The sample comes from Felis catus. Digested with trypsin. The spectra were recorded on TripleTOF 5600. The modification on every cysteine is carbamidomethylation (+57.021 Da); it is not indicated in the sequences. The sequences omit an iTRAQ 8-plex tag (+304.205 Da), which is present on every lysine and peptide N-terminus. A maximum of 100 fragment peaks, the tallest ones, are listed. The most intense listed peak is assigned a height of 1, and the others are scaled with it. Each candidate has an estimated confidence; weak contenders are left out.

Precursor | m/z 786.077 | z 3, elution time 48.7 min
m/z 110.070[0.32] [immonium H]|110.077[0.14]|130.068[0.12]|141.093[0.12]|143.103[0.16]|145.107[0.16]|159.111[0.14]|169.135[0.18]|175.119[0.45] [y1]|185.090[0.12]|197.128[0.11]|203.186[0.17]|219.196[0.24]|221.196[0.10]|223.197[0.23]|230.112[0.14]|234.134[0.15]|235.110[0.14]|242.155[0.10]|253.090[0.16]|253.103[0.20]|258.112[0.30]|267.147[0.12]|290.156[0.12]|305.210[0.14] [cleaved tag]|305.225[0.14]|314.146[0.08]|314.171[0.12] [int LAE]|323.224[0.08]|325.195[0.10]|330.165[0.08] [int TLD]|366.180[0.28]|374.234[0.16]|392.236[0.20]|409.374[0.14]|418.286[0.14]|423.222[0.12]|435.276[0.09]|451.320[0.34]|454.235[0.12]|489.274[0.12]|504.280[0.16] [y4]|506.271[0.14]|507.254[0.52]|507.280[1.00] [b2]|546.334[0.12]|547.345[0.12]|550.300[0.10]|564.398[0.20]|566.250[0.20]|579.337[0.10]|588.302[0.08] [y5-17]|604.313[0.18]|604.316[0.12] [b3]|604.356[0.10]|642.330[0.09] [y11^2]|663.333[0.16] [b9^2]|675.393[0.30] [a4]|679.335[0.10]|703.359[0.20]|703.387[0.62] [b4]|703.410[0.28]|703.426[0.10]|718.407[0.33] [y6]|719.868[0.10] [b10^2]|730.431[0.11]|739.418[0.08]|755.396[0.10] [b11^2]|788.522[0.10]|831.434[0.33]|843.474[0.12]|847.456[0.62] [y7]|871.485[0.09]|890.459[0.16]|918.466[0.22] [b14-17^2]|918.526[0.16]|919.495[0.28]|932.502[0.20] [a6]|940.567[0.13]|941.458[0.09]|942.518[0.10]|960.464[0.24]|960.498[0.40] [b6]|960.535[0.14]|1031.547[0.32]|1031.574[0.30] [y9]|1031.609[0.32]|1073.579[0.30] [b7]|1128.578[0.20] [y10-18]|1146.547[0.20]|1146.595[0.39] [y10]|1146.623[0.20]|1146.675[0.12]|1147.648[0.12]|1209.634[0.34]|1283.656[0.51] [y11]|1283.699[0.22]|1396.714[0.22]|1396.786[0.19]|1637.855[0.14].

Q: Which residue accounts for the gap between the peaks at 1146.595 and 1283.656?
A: Observed 137.061, residue mass 137.059, matched to histidine (H).

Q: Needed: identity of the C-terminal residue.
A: The residue is arginine (R).

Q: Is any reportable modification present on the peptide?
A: No reportable modification.

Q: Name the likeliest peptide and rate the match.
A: SDPVQELHDLAEITTLDR
Certainty: very high, 99%

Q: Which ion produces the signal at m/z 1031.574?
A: Identity of m/z 1031.574: y9 - the last 9 residues (LAEITTLDR), charge 1+.

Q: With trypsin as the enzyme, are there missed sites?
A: No missed cleavages.

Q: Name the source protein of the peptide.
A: Endoplasmic reticulum protein 44 (ERP44, A0ABI7X669), residues 220 to 237.